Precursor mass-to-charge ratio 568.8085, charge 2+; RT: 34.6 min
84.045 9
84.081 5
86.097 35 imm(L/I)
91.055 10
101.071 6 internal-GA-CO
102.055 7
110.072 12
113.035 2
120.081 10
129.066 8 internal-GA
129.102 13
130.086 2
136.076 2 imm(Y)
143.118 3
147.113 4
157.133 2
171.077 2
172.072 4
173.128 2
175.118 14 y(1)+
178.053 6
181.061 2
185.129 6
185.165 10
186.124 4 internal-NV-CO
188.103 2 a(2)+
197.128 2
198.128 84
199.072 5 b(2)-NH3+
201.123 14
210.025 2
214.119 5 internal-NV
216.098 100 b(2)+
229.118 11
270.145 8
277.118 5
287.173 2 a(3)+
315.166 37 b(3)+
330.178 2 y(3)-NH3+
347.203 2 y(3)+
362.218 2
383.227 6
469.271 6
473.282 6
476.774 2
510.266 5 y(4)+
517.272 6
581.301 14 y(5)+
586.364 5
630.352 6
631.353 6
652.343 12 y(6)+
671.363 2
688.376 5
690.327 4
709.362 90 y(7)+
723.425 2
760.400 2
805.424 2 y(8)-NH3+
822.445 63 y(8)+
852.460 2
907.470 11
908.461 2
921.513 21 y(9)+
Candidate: TNVLGAAYTAR [99%]
PTMs: none
Mass error: +3.4 ppm
Share of listed intensity explained: 58%
Cleavages seen: 8 of 10
From protein: Short-chain dehydrogenase/reductase (RAM_24880, A0A9R0UA41)
Location: 112-122

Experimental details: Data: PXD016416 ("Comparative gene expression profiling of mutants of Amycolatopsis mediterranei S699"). The analysed material came from Amycolatopsis mediterranei S699. Conditions of this sample: material: cells. Protease: trypsin. Instrument | Q Exactive.